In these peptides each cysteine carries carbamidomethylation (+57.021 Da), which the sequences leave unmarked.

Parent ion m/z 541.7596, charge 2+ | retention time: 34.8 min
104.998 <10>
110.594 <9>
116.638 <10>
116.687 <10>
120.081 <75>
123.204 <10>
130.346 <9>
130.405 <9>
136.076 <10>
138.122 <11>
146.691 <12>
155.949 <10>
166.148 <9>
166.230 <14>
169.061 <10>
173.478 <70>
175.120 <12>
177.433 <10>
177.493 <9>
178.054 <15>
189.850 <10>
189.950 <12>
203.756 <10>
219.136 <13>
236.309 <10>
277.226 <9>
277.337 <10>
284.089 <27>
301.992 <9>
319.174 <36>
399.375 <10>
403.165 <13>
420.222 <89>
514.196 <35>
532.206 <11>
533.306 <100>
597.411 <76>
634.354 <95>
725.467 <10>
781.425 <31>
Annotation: 175.120 y1+, 319.174 y3+, 420.222 y4+, 533.306 y5+, 634.354 y6+, 781.425 y7+, 169.061 b2-H2O+, 284.089 b3-H2O+, 532.206 b5-H2O+, 120.081 imm. F
Proposed sequence: EGDFTLTSGR
P(correct): 99%
Modifications: none
Theoretical neutral mass: 1081.5040 Da
Intensity explained: 51%
Cleavages seen: 6 of 9
From protein: Orotate phosphoribosyltransferase (pyrE, Q727B2)
Location: 19-28
Precursor neutral mass: 1081.505 Da
Order taken from the database: E1-D3, S8-G9

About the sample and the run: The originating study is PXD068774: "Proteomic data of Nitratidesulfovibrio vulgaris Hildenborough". This one is from Nitratidesulfovibrio vulgaris str. Hildenborough. Conditions of this sample: strain: Hildenborough DSM 644; material: whole cell pellet; treatment: no sulfamethoxazole; dose: 0 µM; medium: hydrogen, acetate, sulfate; time: day 31, late stationary phase; extract: tryptic digest of crude extract. Proteolysis: trypsin. The instrument was Orbitrap Fusion, and the fragmentation method was HCD.